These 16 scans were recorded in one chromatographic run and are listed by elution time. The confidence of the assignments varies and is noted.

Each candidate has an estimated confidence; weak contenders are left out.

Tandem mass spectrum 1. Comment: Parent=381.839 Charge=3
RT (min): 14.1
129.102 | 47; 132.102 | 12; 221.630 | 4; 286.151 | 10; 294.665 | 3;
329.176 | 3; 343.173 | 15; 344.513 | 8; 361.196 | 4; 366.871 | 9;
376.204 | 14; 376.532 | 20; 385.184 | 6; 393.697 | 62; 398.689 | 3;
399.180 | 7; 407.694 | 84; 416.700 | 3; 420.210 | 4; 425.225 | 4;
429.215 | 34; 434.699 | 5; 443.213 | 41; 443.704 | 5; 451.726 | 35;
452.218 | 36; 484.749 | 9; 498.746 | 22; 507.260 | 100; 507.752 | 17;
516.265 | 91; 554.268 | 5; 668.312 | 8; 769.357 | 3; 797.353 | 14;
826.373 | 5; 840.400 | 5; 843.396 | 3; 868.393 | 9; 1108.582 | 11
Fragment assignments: nothing assigned
Proposed peptide: unidentified

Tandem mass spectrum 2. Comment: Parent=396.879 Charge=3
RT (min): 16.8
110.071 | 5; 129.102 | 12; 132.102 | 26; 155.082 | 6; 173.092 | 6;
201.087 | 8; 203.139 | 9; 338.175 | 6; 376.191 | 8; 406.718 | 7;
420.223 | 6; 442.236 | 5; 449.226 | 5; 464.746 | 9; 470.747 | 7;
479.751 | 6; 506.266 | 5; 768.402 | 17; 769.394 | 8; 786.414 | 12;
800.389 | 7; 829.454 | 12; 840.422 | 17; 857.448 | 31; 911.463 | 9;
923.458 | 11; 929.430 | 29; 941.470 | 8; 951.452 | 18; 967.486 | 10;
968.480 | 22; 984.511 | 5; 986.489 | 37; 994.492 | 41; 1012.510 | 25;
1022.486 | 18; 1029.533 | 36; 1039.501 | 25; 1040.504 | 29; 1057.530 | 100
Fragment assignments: 132.10 y_1, 173.09 internal EA-CO, 201.09 internal EA, 203.14 y_2, 420.22 b_7-H2O^2, 768.40 b_6-H2O, 786.41 b_6, 829.45 a_7, 840.42 b_7-NH3, 857.45 b_7, 968.48 b_8-H2O, 986.49 b_8, 1029.53 a_9, 1040.50 b_9-NH3, 1057.53 b_9
Proposed peptide: KERDKEAEAL, 90%
Modifications: none

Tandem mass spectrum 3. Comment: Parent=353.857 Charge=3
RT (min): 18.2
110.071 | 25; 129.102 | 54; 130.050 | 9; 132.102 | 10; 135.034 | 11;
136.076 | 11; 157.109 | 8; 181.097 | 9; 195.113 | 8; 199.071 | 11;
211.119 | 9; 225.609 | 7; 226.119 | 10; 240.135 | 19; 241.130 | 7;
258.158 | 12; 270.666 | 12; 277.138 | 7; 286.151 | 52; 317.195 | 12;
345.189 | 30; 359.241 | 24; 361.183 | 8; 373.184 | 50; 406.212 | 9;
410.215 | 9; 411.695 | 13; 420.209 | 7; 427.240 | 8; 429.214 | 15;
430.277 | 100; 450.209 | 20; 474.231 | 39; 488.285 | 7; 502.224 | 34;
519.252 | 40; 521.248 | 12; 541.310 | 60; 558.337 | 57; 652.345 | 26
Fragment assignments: 132.10 y_1, 258.16 a_2, 286.15 b_2, 345.19 a_3, 359.24 y_3, 373.18 b_3, 420.21 b_7-H2O^2, 427.24 internal QARA, 429.21 b_7^2, 430.28 y_4, 474.23 a_4, 502.22 b_4, 541.31 y_5-NH3, 558.34 y_5
Proposed peptide: RESEQARAL, 99%
Modifications: none

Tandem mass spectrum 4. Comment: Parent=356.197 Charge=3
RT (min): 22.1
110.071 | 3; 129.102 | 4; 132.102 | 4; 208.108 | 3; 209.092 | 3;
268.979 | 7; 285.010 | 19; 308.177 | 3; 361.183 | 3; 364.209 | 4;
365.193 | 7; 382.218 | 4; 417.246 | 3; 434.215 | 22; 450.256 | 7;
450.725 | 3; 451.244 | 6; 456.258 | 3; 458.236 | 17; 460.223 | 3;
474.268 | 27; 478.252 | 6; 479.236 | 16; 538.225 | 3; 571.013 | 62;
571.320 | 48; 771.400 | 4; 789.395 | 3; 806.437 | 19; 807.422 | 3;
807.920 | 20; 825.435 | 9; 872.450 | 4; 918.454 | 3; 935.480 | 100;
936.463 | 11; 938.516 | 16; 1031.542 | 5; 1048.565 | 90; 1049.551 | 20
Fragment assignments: 132.10 y_1, 208.11 b_2-H2O, 209.09 b_2-NH3, 364.21 b_3-H2O, 365.19 b_3-NH3, 382.22 b_3, 417.25 y_3, 456.26 y_4-H2O, 474.27 y_4, 478.25 b_4-H2O, 479.24 b_4-NH3, 571.32 y_5, 806.44 b_7, 918.45 b_8-NH3, 935.48 b_8, 938.52 y_8
Proposed peptide: QPRNPGREL, 99%
Modifications: none

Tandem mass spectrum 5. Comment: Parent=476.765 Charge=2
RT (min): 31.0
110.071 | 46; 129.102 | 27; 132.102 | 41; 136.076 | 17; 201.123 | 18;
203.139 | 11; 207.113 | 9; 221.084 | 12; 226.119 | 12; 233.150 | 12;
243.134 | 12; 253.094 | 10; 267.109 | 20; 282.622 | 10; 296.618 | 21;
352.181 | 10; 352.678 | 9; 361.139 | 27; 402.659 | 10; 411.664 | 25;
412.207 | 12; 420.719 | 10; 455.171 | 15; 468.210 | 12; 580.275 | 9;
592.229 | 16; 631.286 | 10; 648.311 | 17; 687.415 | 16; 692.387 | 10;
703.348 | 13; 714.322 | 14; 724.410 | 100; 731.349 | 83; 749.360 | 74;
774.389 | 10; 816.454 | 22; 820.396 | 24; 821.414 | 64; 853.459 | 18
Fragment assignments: 110.07 Imm-H, 132.10 y_1, 201.12 a_2, 243.13 y_2-H2O, 692.39 b_6, 724.41 y_6, 821.41 b_7, 853.46 y_7
Proposed peptide: VEHRVAEL, 85%; else other, 15%
Modifications: none

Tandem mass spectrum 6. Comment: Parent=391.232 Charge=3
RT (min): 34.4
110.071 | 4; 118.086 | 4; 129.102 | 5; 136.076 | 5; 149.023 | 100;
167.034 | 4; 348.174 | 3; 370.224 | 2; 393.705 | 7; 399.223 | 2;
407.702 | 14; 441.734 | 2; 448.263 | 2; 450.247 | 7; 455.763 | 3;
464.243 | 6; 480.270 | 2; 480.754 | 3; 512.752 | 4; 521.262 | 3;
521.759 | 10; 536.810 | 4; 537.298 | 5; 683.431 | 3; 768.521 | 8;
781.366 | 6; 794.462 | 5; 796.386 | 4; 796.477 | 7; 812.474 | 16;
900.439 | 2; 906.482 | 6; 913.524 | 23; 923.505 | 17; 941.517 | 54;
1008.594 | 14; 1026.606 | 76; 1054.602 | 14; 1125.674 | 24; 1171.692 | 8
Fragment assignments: 118.09 y_1, 794.46 b_6-H2O, 812.47 b_6, 913.52 a_7, 923.51 b_7-H2O, 941.52 b_7, 1026.61 a_8, 1054.60 b_8
Proposed peptide: EERRIKEIV, 75%; else other, 25%

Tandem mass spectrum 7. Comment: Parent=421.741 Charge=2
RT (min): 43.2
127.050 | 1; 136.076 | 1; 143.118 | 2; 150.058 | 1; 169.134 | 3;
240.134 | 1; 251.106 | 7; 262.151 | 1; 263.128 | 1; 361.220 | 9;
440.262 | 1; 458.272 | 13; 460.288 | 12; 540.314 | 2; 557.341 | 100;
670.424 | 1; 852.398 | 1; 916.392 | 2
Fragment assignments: 361.22 y_3, 440.26 internal PVSR, 460.29 y_4, 540.31 y_5-NH3, 557.34 y_5, 670.42 y_6
Proposed peptide: GDIPVSRV, 95%
Modifications: none

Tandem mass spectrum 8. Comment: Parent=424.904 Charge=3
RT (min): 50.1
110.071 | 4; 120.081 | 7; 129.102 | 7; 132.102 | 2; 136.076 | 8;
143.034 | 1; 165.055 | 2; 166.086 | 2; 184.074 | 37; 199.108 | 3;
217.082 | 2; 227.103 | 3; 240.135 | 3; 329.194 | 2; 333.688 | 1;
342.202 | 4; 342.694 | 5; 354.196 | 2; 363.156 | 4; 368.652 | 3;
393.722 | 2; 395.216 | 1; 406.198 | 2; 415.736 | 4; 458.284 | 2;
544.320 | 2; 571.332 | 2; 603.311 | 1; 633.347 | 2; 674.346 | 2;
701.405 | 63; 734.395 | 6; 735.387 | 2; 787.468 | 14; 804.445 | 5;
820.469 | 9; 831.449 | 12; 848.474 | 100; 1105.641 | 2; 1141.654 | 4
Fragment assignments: 132.10 y_1, 458.28 y_8^2, 571.33 y_10^2, 787.47 y_7, 1141.65 y_10
Proposed peptide: MPEKPTTTVRL, 75%; else other, 25%

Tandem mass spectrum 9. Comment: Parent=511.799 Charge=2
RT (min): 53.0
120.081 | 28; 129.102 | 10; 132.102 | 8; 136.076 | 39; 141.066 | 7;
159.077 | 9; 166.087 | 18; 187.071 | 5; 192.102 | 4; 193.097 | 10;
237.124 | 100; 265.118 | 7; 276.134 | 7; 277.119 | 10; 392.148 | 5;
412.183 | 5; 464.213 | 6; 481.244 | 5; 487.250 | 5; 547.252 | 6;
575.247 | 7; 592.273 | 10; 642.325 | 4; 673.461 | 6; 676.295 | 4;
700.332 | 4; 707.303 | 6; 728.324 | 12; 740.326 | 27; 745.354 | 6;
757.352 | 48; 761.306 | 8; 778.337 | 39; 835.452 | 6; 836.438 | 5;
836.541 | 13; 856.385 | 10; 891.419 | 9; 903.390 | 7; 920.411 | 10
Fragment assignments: nothing assigned
Proposed peptide: no peptide assigned
Several fragments fit a peptide of similar m/z: TYDKGYQF, 2+, precursor 511.24. Ions: 166.09 y_1, 265.12 b_2, 642.33 y_5, 728.32 b_6, 757.35 y_6, 856.39 b_7, 920.41 y_7

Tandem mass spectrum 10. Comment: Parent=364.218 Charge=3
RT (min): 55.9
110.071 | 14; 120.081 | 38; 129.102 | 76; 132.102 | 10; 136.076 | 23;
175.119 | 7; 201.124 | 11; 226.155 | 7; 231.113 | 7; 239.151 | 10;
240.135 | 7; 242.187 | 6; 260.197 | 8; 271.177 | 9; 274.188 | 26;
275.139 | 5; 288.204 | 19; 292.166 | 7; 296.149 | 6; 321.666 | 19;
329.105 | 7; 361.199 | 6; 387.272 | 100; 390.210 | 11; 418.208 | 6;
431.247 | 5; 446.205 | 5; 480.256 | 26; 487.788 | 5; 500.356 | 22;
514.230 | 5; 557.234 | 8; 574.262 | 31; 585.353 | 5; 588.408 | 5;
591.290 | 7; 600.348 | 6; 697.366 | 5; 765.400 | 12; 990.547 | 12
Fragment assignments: 132.10 y_1, 136.08 Imm-Y, 271.18 y_2-NH3, 275.14 b_2-NH3, 288.20 y_2, 292.17 b_2, 296.15 b_5^2, 387.27 y_3, 446.21 b_4-NH3, 500.36 y_4, 574.26 b_5-NH3, 591.29 b_5
Proposed peptide: KYGNQLVRL, 99%
Modifications: none

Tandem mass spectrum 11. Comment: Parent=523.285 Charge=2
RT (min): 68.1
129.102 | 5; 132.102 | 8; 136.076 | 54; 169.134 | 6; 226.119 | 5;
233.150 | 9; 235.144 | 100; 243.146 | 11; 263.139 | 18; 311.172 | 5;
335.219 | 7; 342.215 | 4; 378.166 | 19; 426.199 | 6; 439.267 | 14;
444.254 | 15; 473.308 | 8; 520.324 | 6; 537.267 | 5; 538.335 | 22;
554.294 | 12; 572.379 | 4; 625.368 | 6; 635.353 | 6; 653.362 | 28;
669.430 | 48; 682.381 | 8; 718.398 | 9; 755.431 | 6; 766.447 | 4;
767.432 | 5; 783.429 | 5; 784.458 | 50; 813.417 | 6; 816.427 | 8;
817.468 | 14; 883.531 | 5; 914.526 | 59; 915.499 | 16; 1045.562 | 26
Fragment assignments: nothing assigned
Proposed peptide: none found
Several fragments fit a peptide of similar m/z: YVDPVNKVL, 2+, precursor 523.80. Ions: 132.10 y_1, 263.14 b_2, 378.17 b_3, 473.31 y_4, 572.38 y_5, 669.43 y_6, 784.46 y_7, 816.43 b_7, 915.50 b_8

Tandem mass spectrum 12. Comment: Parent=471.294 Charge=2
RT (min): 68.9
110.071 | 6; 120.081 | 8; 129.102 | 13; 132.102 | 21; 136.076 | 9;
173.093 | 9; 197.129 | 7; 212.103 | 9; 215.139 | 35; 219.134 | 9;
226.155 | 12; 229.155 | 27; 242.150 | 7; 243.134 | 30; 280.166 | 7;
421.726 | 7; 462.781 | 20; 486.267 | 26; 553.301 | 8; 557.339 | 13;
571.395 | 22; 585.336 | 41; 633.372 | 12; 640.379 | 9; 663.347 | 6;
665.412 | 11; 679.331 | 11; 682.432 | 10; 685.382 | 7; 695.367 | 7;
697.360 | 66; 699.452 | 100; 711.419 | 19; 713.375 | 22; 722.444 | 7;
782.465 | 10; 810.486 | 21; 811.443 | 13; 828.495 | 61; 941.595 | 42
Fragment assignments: 132.10 y_1, 215.14 a_2, 242.15 internal QI, 243.13 b_2, 462.78 precursor-NH3^2, 571.40 y_5, 640.38 b_5, 682.43 y_6-NH3, 699.45 y_6, 711.42 b_6, 810.49 b_7, 828.50 y_7
Proposed peptide: IEQIRAVL, 98%
Modifications: none

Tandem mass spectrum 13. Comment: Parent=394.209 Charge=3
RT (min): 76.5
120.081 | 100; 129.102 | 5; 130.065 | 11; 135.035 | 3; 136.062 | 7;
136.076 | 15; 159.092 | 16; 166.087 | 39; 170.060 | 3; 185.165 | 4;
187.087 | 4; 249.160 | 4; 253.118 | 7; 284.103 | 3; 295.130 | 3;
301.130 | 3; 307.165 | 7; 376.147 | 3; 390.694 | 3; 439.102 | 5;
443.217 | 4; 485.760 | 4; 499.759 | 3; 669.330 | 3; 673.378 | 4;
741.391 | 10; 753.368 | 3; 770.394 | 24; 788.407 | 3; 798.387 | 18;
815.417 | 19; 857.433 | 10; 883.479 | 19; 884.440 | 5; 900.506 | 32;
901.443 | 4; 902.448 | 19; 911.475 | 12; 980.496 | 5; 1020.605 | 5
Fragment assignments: 120.08 Imm-F, 159.09 Imm-W, 166.09 y_1, 253.12 y_2, 301.13 internal WN, 499.76 b_8-NH3^2, 798.39 b_6-NH3, 815.42 b_6, 911.48 b_7-NH3
Proposed peptide: REKTWNISF, 90%
Modifications: none

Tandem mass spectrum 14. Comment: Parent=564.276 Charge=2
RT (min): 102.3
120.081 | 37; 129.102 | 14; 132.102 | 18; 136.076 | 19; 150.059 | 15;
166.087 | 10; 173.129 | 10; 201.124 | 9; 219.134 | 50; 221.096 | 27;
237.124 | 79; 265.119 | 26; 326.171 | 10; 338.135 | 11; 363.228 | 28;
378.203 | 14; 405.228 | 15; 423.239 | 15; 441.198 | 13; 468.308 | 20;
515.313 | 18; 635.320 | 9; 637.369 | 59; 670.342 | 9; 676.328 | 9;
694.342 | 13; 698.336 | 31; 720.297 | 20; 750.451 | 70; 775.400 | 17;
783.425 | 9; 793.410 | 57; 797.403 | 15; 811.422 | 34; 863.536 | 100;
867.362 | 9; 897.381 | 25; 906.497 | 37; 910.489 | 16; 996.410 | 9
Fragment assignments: nothing assigned
Proposed peptide: none found

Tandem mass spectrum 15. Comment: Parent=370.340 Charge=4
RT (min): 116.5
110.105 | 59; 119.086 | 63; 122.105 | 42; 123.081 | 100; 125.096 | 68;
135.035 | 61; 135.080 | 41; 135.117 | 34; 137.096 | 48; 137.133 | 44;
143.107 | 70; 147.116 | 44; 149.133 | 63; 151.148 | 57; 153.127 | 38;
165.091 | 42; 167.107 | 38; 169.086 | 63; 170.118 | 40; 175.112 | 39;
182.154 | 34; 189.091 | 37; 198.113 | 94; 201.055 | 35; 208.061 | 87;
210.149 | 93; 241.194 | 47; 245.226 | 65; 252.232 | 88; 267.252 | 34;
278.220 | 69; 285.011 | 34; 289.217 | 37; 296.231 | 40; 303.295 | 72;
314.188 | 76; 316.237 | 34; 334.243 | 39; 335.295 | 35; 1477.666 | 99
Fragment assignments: nothing assigned
Proposed peptide: unassigned

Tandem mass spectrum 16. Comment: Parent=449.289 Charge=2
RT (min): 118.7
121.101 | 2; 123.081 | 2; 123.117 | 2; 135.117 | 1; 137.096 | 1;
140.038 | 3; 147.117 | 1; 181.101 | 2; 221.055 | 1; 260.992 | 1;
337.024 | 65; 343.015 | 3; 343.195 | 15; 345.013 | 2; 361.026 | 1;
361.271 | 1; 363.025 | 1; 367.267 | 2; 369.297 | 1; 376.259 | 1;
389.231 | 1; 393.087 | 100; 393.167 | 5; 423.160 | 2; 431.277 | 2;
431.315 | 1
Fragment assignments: nothing assigned
Proposed peptide: not identified

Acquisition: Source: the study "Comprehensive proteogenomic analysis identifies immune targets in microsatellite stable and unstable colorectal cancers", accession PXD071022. Species: Homo sapiens. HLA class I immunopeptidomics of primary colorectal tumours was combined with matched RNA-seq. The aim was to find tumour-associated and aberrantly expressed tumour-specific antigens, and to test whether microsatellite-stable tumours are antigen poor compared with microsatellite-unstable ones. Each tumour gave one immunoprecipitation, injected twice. Sample conditions: material: primary tumor tissue (large intestine); clinical group: colorectal adenocarcinoma; extract: HLA class I peptides (W6/32 immunoprecipitation). No protease digestion was performed before the peptides were measured. The instrument was Orbitrap Ascend.